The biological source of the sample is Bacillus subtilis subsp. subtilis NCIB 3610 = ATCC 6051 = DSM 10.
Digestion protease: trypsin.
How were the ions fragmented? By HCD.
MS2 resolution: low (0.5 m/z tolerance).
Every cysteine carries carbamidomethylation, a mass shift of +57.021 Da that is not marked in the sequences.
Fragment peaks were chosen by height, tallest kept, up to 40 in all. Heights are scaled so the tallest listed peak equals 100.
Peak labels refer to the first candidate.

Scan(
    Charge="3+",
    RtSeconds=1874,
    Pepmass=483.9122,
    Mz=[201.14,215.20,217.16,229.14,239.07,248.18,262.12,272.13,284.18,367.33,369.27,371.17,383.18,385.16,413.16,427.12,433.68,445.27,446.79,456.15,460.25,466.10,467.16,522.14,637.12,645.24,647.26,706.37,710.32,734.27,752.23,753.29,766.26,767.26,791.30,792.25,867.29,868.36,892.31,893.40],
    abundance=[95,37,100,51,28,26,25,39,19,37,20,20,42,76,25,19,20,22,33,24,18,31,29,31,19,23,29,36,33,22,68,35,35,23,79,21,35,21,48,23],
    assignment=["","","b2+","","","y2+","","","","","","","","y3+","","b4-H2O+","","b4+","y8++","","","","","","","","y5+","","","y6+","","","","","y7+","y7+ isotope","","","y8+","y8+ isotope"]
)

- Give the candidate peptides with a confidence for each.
  SEIDLTGSYVHTK
Confidence: 0.99
Alternative assignments: none in contention

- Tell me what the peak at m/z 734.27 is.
  m/z 734.27 represents y6+, namely the last 6 residues (SYVHTK), charge 1+.

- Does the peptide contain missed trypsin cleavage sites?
  No missed sites.

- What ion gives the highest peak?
  The signal at m/z 217.16 is annotated b2+: the first 2 residues (SE), charge 1+.

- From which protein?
  Nitric oxide synthase oxygenase (nos, O34453), residues 37 to 49.